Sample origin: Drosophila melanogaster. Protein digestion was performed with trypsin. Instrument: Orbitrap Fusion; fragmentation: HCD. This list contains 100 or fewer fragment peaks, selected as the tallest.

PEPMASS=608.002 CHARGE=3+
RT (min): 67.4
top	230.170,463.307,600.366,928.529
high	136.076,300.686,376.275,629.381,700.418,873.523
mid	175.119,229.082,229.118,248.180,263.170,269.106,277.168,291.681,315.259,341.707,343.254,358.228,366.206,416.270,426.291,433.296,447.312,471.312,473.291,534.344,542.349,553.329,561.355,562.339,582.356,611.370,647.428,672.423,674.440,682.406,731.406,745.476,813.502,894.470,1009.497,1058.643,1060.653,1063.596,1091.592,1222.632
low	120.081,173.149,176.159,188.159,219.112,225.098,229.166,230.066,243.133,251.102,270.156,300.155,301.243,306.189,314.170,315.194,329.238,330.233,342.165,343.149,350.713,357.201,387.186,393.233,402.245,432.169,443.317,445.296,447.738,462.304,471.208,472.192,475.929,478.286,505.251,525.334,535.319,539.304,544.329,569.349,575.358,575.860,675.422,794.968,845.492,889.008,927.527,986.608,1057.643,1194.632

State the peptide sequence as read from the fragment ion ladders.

Precursor m/z 608.002, charge 3+, neutral mass 1820.984 Da.

y-ion series, C-terminus onward, starting at 19.018 (water plus a proton):
y1 376.275: +357.257 = K(+229.16)
y2 463.307: +87.032 = S
y3 600.366: +137.059 = H
y4 731.406: +131.040 = M
y5 894.470: +163.064 = Y
y6 1009.497: +115.027 = D
From the final y ion to the full peptide (MH+): 812.49 = unidentified residues

From the N-terminus, the b series, with one proton (1.007) as its origin:
b1 358.228: +357.221 = Q with the terminal +229.16
b2 471.312: +113.084 = L/I
b3 542.349: +71.037 = A
b4 629.381: +87.032 = S
b5 700.418: +71.037 = A
b6 813.502: +113.084 = L/I
b7 928.529: +115.027 = D
b8 1091.592: +163.063 = Y
b9 1222.632: +131.040 = M
Remaining mass between the last b ion and MH+ - H2O: 581.35 = unidentified residues

Match = (tmt)-QLASAIDYMHSK(tmt), mass (calc.) = 1820.986 Da. Caveat: nothing in these steps tells L from I.

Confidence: 0.99
Peak identities: Imm-Y (136.076), int. HS (225.098), int. ID (229.118), tag ion (230.170), int. MH (269.106), y3-H2O 2+ (291.681), int. AID (300.155), y3 2+ (300.686), a1 (330.233), y4-H2O 2+ (357.201), b1 (358.228), y4 2+ (366.206), y1 (376.275), int. SAID (387.186), int. YMH (432.169), a2 (443.317), y2-H2O (445.296), y5 2+ (447.738), y2 (463.307), b2 (471.312), y6 2+ (505.251), b3 (542.349), y3-H2O (582.356), y3 (600.366), b4-H2O (611.370), b4 (629.381), a5 (672.423), b5-H2O (682.406), b5 (700.418), y4 (731.406), b6 (813.502), y5 (894.470), b7 (928.529), y6 (1009.497), a8 (1063.596), b8 (1091.592), a9 (1194.632), b9 (1222.632)